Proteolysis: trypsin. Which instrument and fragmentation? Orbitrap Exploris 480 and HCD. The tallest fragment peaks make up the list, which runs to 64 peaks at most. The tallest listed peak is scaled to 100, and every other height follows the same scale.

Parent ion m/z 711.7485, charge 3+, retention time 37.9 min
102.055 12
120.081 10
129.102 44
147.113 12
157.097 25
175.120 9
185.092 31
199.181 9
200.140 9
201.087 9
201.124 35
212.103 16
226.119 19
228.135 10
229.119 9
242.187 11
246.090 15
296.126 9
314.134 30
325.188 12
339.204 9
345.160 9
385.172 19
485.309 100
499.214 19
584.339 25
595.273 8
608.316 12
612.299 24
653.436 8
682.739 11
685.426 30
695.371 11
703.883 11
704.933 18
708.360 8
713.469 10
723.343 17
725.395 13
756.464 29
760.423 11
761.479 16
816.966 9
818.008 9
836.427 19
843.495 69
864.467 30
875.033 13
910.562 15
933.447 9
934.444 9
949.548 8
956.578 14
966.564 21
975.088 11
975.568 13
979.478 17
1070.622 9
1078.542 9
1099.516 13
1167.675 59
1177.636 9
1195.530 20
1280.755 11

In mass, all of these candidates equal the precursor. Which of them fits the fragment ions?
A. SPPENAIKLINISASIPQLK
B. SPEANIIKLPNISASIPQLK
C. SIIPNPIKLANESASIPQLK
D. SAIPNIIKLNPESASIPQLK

Answer: B
Matches among the b and y ions: 10 for A, 23 for B, 6 for C and 5 for D.

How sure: confident, 99%
Fragment assignments: y4 at 485.309, y8 at 843.495, y11 at 1167.675, y1-H2O at 129.102, int(IS) at 201.124, b2 at 185.092, y6 at 685.426, b3 at 314.134, y7 at 756.464, y11^2+ at 584.339, a2 at 157.097, b6 at 612.299, b9 at 966.564, int(PQ) at 226.119, b5 at 499.214, b4 at 385.172, y13^2+ at 704.933, y14^2+ at 761.479, int(PN) at 212.103, y17^2+ at 910.562, y9 at 956.578, y16^2+ at 875.033, b7 at 725.395, imm. E at 102.055, int(LPN) at 325.188, y1 at 147.113, y12 at 1280.755, y18^2+ at 975.088, y19^3+ at 682.739, y2-H2O at 242.187, int(NI) at 228.135, y10 at 1070.622, b3-H2O at 296.126, int(NI-CO) at 200.140, int(IPQ) at 339.204, int(EA) at 201.087, y15^2+ at 818.008, b6-NH3 at 595.273, b7-NH3 at 708.360, b9-NH3 at 949.548